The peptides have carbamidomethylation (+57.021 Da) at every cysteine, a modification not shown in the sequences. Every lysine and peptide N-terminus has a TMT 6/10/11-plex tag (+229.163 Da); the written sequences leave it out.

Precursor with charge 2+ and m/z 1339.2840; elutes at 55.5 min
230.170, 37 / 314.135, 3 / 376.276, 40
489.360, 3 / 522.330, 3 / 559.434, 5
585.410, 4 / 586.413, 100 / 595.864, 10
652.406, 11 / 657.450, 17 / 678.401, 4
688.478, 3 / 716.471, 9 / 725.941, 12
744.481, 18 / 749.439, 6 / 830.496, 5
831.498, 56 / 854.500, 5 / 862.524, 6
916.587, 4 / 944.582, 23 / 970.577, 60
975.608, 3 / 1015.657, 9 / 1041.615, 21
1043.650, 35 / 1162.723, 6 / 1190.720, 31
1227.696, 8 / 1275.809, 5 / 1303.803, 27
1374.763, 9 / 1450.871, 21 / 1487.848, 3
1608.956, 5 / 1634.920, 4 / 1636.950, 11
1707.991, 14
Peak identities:
586.41  y3
970.58  y7
831.50  b3
376.28  y1
230.17  tag ion
1043.65  b5
1190.72  b6
1303.80  b7
944.58  b4
1450.87  b8
1041.62  y8
744.48  y5
657.45  y4
1707.99  b10
725.94  b8^2+
1636.95  b9
716.47  b2
1374.76  y10
1015.66  a5
1227.70  y9
1162.72  a6
1608.96  a9
1275.81  a7
559.43  a1
854.50  b10^2+
1634.92  y12
916.59  a4
688.48  a2
489.36  y2
314.14  int. PES
1487.85  y11
Likeliest peptide: KEDLVFIFWAPESAPLK, 99%
PTMs: only the fixed ones | Monoisotopic mass: 2676.5499 Da | Precursor mass error: +1.3 ppm | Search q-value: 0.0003 | Residues whose order the peaks leave open: K1-E2, P11-E12

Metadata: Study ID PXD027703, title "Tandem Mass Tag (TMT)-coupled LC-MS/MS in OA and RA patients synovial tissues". The sample is from Homo sapiens. The peptides come from proteins digested with trypsin. How were the spectra acquired? On Q Exactive, using HCD.